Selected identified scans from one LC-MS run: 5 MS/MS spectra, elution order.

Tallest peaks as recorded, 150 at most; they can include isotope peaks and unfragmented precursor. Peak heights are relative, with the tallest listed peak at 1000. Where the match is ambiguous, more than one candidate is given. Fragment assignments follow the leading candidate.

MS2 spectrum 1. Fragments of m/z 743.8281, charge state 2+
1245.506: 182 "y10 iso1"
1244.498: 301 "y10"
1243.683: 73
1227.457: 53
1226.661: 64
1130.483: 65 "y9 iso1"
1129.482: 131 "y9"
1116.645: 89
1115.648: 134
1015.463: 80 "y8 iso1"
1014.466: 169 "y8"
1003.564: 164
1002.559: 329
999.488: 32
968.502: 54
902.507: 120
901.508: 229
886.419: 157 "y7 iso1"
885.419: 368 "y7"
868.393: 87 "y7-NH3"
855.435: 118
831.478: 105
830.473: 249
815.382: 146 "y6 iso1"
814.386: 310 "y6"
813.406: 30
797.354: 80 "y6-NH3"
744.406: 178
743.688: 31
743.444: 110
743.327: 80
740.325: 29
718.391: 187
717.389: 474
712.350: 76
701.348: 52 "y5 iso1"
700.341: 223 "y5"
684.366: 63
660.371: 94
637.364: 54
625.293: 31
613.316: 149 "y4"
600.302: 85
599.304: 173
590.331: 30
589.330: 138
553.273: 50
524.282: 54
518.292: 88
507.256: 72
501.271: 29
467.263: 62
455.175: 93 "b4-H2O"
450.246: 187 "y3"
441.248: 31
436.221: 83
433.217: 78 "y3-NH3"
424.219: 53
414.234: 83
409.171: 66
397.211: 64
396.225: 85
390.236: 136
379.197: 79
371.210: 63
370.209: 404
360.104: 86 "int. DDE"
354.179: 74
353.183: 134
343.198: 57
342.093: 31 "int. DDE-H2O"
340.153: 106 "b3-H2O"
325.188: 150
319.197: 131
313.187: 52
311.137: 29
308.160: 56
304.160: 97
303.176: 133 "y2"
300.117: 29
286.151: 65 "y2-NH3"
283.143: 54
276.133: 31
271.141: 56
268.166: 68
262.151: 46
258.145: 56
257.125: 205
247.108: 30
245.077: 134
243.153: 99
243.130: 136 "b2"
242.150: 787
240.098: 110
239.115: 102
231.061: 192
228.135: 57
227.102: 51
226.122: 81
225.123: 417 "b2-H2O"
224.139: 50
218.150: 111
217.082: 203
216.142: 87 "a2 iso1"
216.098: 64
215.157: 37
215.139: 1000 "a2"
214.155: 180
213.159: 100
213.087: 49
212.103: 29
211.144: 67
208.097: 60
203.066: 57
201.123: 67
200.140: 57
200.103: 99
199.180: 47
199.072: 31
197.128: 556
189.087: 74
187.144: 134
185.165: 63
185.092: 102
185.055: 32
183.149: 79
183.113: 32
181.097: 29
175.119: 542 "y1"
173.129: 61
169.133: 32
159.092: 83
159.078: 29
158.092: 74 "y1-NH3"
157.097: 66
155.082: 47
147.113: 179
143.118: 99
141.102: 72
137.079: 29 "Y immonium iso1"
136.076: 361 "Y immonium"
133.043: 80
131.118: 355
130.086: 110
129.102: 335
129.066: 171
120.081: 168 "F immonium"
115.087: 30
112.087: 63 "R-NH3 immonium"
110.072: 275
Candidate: EIDDEANSYFQR - very high
Precursor error: +3.0 ppm; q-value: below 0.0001; Species: Homo sapiens; Precursor neutral mass: 1485.642 Da; Stretches of unproven order: E1-I2
Probably mixed in: IQQLTALGAAQATAK/2 at m/z 742.93, with 147.113 is y1, 218.150 is y2, 242.150 is b2, 319.197 is y3, 370.209 is b3, 390.236 is y4, 518.292 is y5, 589.330 is y6, 660.371 is y7, 717.389 is y8, 830.473 is y9, 901.508 is y10, 1002.559 is y11, 1115.648 is y12

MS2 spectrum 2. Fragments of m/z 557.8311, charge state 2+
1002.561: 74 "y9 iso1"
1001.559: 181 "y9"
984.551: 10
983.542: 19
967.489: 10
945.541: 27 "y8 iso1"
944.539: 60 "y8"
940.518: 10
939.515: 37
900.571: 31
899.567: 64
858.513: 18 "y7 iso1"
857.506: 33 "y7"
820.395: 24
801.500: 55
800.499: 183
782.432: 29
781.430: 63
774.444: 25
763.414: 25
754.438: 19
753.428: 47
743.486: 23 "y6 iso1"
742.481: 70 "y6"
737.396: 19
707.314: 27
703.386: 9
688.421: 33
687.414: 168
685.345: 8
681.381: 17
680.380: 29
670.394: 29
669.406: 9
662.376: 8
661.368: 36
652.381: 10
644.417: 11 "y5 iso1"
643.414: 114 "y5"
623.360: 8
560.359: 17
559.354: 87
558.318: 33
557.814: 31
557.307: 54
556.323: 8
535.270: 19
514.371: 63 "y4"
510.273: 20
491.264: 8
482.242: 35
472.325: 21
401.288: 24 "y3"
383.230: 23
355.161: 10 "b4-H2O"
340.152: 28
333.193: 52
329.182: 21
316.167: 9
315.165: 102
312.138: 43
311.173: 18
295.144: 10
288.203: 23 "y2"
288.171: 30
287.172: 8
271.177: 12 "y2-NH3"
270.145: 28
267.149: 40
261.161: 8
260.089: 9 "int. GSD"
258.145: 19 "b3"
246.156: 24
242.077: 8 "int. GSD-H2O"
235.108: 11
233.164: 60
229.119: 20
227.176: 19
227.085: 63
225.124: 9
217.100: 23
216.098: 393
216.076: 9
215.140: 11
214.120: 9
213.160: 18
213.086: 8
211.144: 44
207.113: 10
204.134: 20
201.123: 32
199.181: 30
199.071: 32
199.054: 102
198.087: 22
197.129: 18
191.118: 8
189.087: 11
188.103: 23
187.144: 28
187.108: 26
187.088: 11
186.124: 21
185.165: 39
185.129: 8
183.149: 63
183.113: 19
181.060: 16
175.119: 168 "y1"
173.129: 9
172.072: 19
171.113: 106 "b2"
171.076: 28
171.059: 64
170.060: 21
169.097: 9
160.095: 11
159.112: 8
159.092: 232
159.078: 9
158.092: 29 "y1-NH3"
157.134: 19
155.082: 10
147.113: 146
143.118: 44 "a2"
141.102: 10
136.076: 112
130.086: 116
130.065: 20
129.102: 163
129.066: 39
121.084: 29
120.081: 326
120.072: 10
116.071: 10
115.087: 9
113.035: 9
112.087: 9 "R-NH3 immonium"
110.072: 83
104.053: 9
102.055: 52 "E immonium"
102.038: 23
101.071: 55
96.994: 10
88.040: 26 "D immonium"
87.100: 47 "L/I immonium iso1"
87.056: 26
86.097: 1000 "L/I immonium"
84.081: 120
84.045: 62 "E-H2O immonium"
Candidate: IGSDVELLLR - high
Precursor error: +7.4 ppm; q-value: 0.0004; Species: Homo sapiens; Precursor neutral mass: 1113.648 Da; Stretches of unproven order: none

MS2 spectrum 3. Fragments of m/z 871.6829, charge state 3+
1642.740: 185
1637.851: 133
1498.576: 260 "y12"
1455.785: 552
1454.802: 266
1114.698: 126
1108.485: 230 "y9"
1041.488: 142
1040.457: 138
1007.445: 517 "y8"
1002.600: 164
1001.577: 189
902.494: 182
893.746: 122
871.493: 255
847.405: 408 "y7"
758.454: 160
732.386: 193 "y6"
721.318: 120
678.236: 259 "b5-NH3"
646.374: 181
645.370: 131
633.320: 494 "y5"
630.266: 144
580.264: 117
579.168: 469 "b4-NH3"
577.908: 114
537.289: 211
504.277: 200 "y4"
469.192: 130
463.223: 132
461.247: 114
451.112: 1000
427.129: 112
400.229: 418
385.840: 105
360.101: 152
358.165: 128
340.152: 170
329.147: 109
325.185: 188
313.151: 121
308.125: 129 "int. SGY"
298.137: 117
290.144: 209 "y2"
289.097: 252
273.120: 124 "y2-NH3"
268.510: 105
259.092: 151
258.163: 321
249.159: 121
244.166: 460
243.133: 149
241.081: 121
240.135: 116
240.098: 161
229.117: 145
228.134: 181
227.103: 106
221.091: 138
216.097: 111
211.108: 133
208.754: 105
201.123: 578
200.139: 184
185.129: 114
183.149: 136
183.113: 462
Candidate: C(+57.02)FC(+57.02)QVSGYLDDC(+57.02)TC(+57.02)DVETIDR - high
Precursor error: -0.7 ppm; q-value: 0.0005; Species: Homo sapiens; Precursor neutral mass: 2612.027 Da; Stretches of unproven order: C1-L9, D10-C12, T18-I19, D20-R21

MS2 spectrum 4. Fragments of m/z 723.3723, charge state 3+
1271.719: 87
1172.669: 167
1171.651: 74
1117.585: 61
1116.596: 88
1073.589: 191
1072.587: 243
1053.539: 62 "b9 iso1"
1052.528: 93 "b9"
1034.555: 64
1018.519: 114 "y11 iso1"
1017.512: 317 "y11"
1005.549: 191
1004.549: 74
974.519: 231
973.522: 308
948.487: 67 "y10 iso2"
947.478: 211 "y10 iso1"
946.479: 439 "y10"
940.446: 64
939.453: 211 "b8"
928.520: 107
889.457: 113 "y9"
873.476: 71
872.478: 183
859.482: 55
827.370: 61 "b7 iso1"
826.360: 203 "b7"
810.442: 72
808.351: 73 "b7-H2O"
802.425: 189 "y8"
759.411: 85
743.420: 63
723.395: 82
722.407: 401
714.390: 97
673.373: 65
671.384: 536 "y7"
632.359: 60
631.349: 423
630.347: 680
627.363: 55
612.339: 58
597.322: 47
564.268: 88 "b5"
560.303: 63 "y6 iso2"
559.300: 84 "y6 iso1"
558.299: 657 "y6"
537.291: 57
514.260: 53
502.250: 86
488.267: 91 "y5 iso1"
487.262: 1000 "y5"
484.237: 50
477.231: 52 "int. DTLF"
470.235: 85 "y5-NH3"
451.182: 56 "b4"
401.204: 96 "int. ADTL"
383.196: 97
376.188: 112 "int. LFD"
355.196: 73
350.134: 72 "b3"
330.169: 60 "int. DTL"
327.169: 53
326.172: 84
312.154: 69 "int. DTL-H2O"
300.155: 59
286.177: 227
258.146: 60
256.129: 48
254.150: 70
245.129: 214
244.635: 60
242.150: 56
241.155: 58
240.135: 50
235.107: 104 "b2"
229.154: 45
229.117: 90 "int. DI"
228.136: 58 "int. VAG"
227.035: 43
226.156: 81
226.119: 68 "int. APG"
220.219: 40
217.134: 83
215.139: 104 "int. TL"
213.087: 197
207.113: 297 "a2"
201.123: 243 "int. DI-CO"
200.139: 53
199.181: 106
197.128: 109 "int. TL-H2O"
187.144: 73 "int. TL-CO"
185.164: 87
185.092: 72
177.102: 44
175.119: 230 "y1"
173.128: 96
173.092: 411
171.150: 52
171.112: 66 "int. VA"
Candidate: YADTLFDILVAGSMLAPGGTR - very high
Precursor error: -1.5 ppm; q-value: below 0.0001; Species: Homo sapiens; Precursor neutral mass: 2167.095 Da; Stretches of unproven order: Y1-A2, F6-D7, P17-T20

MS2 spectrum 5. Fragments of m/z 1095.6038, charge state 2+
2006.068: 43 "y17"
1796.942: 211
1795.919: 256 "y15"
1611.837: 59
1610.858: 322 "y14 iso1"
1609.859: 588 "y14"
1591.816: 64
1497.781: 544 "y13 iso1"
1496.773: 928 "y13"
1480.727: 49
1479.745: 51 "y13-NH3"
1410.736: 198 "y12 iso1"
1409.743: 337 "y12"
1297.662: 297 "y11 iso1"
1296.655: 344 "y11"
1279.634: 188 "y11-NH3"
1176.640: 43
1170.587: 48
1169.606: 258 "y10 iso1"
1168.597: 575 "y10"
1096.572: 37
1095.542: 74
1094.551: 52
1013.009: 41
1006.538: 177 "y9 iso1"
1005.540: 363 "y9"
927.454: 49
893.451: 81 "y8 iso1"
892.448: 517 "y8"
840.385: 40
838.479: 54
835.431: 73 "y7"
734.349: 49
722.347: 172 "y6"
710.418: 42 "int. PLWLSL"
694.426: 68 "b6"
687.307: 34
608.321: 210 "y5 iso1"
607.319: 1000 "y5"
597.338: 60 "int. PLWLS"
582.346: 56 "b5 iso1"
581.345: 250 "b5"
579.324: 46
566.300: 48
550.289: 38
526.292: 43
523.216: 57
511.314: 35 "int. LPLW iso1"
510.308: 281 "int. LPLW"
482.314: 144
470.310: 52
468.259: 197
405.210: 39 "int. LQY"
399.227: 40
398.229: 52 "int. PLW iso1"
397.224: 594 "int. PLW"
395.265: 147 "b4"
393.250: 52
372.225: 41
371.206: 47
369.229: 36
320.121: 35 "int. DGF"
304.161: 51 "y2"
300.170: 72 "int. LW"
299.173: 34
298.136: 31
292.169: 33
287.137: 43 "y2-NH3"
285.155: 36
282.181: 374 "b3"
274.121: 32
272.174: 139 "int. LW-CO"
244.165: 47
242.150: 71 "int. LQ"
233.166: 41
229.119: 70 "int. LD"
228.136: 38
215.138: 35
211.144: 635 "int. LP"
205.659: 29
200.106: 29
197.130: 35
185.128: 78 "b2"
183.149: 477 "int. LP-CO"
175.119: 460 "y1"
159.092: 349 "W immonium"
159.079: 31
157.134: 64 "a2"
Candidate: ALPLWLSLQYLGLDGFVER - very high
Precursor error: +2.1 ppm; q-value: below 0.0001; Precursor neutral mass: 2189.193 Da; Stretches of unproven order: A1-L2, G15-V17

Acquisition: Origin (species): Homo sapiens. Cells lysed in urea/thiourea/CHAPS buffer, proteins stacked in acrylamide gel, in-gel trypsin digestion; label-free LC-MS on Ultimate 3000 RSLC with 2 h gradient and Q Exactive Plus, data-dependent top10; MaxQuant LFQ. Digestion was done with trypsin. These are HCD spectra.